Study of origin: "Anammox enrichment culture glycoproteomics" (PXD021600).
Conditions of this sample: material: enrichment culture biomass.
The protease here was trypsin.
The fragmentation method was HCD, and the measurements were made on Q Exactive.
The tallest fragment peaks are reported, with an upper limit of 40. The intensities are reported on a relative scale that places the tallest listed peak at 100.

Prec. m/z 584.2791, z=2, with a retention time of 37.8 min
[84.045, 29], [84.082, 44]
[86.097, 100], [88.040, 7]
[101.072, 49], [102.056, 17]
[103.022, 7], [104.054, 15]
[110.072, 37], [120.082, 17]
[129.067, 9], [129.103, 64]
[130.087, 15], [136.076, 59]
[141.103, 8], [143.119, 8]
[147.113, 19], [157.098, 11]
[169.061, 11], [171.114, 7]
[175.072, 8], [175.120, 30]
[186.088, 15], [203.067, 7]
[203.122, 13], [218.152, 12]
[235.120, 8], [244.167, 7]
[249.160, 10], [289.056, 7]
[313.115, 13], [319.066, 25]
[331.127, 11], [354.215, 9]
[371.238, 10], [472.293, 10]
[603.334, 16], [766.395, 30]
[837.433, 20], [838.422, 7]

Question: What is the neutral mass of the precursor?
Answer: 1166.544 Da, where the mass equals 2 times (m/z − 1.00728).

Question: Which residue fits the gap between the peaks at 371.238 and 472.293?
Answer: It works out to 101.055, which fits threonine (T) (residue mass 101.048).

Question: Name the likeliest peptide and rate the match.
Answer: DSQAYMTPVR
Match confidence: very strong, 99%

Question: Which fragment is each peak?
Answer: y1 at 175.120, y3 at 371.238, y4 at 472.293, y5 at 603.334, y6 at 766.395, y7 at 837.433, b2 at 203.067, b3 at 331.127, y3-NH3 at 354.215, b3-H2O at 313.115, a1 at 88.040, a2 at 175.072, immonium Q-NH3 at 84.045, immonium Q at 101.072, immonium M at 104.054, immonium Y at 136.076